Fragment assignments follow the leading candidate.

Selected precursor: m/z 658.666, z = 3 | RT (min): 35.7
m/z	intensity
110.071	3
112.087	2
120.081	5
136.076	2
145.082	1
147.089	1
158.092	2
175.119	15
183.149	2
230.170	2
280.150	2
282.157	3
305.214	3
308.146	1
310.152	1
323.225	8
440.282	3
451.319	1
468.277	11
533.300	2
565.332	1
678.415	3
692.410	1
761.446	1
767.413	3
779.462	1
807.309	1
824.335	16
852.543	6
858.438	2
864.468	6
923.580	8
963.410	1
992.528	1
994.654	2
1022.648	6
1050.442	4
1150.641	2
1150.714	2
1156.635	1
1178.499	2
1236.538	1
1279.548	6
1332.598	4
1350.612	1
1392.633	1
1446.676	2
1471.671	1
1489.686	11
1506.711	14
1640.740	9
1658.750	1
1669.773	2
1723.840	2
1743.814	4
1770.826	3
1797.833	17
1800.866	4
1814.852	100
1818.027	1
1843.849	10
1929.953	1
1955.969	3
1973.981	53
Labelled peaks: {"175.119": "y1", "824.335": "y7", "1506.711": "y13", "468.277": "b1", "565.332": "b2", "678.415": "b3", "779.462": "b4", "158.092": "y1-NH3", "807.309": "y7-NH3", "963.410": "y8-NH3", "1050.442": "y9-NH3", "1178.499": "y10-NH3", "1279.548": "y11-NH3", "1392.633": "y12-NH3", "1489.686": "y13-NH3", "761.446": "b4-H2O", "440.282": "a1", "1973.981": "parent", "112.087": "immonium R-NH3", "136.076": "immonium Y", "305.214": "whole tag"}
Plausible peptides:
- [+304.2071]-YPITQSRPGC[+57.0215]YGDR: good
Monoisotopic mass: 1972.9750 Da; Matched intensity: 39%; Backbone bonds with an ion: 6 of 13; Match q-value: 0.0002; From protein: Neurocan core protein (Ncan, P55067); Species: Rattus norvegicus; Measured neutral mass: 1972.976 Da

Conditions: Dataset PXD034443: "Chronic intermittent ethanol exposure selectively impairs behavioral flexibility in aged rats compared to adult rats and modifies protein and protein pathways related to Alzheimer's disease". Taxon: Rattus norvegicus. The sample: material: hippocampus; time: aged (70 weeks old at start); tmt mix: ethanol gavage and water gavage rats; fraction: 17. Proteins were subjected to digestion with trypsin. Acquired on Q Exactive HF.